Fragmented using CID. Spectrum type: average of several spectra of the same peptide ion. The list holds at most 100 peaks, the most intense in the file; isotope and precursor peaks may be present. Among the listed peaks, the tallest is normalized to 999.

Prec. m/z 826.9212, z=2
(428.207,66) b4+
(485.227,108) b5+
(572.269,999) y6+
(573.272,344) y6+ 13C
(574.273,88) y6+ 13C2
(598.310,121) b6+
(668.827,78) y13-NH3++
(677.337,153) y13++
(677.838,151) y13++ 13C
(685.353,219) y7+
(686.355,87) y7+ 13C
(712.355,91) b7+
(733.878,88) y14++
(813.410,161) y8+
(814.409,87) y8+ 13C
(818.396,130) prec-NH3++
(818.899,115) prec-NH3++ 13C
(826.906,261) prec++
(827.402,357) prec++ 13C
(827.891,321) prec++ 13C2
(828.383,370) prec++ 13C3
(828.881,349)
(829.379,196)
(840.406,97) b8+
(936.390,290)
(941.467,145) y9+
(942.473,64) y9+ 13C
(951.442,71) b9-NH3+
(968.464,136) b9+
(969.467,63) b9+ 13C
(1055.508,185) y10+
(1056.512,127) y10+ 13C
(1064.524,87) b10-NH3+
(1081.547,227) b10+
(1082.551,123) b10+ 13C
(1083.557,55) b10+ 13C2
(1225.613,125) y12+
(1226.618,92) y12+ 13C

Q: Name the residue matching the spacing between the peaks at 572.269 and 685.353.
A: Subtraction gives 113.084, which matches the residue mass of leucine or isoleucine (L/I) (113.084).

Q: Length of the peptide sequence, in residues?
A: It contains 16 residues.

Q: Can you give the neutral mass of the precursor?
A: M = (m/z − 1.00728) × 2 = 1651.828 Da.

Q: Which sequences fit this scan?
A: DAIQGLNQQLPGN[+0.9840]GAR [99%]

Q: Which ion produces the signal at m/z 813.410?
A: The ion observed at m/z 813.410 is y8+. It represents the last 8 residues (QLPGNGAR), charge 1+.